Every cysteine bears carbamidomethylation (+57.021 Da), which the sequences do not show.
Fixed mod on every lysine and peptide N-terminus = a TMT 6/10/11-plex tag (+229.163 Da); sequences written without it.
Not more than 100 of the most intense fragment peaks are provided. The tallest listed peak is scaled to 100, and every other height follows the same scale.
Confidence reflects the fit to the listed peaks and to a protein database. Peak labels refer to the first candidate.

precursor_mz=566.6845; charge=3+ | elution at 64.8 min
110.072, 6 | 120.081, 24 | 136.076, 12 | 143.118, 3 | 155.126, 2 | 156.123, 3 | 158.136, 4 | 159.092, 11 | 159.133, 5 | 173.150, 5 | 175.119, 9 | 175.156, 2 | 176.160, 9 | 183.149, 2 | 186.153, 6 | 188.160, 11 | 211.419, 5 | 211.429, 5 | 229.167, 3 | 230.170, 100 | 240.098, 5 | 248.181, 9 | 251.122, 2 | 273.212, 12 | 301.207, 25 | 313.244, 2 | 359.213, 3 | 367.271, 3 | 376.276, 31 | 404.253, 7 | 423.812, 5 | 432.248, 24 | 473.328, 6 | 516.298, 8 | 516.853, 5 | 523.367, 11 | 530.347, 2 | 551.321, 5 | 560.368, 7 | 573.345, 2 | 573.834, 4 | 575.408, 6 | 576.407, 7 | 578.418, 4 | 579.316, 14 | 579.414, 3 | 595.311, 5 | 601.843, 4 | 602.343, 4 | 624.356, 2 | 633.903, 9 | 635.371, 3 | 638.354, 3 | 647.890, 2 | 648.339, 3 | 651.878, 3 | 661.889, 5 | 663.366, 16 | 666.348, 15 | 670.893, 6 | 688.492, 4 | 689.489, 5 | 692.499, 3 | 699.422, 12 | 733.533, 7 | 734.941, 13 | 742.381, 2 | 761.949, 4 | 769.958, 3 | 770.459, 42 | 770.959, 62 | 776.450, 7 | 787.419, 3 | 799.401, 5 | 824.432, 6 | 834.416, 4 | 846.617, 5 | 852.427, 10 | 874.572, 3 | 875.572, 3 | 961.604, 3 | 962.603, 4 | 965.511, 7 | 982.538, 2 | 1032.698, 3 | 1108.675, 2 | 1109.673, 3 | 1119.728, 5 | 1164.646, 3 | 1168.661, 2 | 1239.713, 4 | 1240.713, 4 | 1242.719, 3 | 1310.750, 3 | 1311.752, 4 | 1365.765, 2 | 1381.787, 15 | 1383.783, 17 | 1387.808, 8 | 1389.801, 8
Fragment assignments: 230.170 whole tag, 376.276 y(1), 301.207 b(1), 432.248 b(2), 120.081 imm F, 666.348 b(4), 579.316 b(3), 699.422 y(7)++, 273.212 a(1), 159.092 imm W, 852.427 b(5), 633.903 y(6)++, 733.533 y(2), 965.511 b(6), 560.368 y(5)++, 404.253 a(2), 824.432 a(5), 661.889 b(7)++, 516.853 y(4)++, 551.321 a(3), 1119.728 y(5), 423.812 y(3)++, 846.617 y(3), 834.416 b(5)-H2O, 1032.698 y(4), 638.354 a(4), 648.339 b(4)-H2O, 367.271 y(2)++
Peptide matches:
  AMFSWLKK: very strong
Monoisotopic mass: 1697.0307 Da
Matched intensity: 44%
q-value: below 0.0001

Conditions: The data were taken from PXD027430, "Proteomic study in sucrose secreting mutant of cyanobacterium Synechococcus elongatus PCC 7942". Sampled organism(s): Synechococcus elongatus PCC 7942 = FACHB-805. The sample: strain: PCC 7942. Protease used: trypsin. Mass spectrometer: Q Exactive HF.